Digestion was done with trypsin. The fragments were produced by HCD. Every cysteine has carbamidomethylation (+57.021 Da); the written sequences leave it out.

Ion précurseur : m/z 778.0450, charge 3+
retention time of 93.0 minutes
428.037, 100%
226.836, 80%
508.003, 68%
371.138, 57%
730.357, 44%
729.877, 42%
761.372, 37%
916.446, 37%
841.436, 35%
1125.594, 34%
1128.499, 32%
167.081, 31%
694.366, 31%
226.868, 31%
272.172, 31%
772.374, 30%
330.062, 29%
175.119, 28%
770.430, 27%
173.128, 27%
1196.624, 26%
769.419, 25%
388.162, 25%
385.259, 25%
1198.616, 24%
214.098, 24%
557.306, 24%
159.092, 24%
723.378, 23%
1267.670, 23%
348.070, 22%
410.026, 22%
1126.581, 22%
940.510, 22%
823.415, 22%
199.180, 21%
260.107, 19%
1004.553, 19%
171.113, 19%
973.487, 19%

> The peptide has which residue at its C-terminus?
R (arginine).

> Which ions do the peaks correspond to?
y1 +R 175.119 | y2 +P 272.172 | y3 +I 385.259 | y5 +GD 557.306 | y6 +H 694.366 | y7 +F 841.436 | y8 +V 940.510 | y10 +GQ 1125.594 | y11 +A 1196.624 | y12 +A 1267.670 | y15²⁺ +YTN 823.415 | y17²⁺ +GE 916.446 | b2 +QM 260.107 | b3 +Q 388.162 | b3-NH3 371.138 | p-NH3³⁺ 772.374

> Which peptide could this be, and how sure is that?
  QMQIGEYTNAAGQVFHGDIPR | almost certain